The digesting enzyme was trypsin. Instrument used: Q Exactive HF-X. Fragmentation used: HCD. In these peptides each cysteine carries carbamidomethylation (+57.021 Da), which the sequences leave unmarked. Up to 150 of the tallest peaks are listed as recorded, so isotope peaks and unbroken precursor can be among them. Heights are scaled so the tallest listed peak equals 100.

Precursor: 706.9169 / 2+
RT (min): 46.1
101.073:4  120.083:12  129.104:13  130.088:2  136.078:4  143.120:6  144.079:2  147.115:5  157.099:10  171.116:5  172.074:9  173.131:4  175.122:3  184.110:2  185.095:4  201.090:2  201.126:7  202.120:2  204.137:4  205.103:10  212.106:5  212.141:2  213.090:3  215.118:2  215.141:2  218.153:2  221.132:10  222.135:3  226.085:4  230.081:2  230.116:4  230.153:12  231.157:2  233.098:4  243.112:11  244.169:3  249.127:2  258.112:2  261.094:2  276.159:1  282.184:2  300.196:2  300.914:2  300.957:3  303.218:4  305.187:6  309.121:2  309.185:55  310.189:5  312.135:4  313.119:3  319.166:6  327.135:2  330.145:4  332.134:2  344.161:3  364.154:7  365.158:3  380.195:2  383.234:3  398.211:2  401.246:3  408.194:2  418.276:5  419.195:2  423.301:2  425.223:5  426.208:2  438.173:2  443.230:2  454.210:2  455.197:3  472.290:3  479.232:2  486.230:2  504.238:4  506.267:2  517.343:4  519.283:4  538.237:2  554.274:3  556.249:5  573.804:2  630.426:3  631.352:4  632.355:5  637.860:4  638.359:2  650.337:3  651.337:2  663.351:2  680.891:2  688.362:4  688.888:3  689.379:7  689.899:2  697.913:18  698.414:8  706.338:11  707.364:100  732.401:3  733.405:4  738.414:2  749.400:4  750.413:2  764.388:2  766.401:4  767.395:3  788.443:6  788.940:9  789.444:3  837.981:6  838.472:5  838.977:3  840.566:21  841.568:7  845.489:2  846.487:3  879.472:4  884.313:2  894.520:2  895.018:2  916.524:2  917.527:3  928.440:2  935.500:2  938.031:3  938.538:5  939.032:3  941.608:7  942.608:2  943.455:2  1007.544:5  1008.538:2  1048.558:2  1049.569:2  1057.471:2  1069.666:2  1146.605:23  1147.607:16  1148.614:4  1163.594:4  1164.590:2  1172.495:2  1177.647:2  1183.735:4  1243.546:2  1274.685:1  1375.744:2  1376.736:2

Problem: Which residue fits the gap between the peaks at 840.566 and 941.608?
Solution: The residue mass of threonine (T) is 101.048, which matches the gap of 101.042.

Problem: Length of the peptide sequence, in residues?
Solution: Number of residues: 13.

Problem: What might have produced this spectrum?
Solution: QTNQTPIIVISAK
Confidence in the match: 99%
Other candidates: none in contention

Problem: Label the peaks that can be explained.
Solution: 101.07 = a1 | 129.10 = y1-H2O | 130.09 = y1-NH3 | 147.12 = y1 | 201.13 = y2-NH3 | 202.12 = a2 | 212.11 = b2-H2O | 213.09 = b2-NH3 | 218.15 = y2 | 230.12 = b2 | 282.18 = internal VIS-H2O | 300.20 = internal VIS | 305.19 = y3 | 327.14 = b3-NH3 | 344.16 = b3 | 401.25 = y4-NH3 | 418.28 = y4 | 423.30 = internal PIIV | 454.21 = b4-H2O | 455.20 = b4-NH3 | 517.34 = y5 | 556.25 = b5-NH3 | 630.43 = y6 | 697.91 = prec-H2O^2+ | 698.41 = prec-H2O^2+ iso1 | 840.57 = y8 | 841.57 = y8 iso1 | 879.47 = b8-NH3 | 941.61 = y9 | 942.61 = y9 iso1 | 1069.67 = y10
Another precursor seems to contribute: NGASLVTVTKPNSVVAEQFR, charge 3, m/z 706.39; its peaks: 172.07 = b2 | 175.12 = y1 | 243.11 = b3 | 330.15 = b4 | 443.23 = b5 | 650.34 = y5 | 749.40 = y6 | 1146.61 = y10 | 1375.74 = y12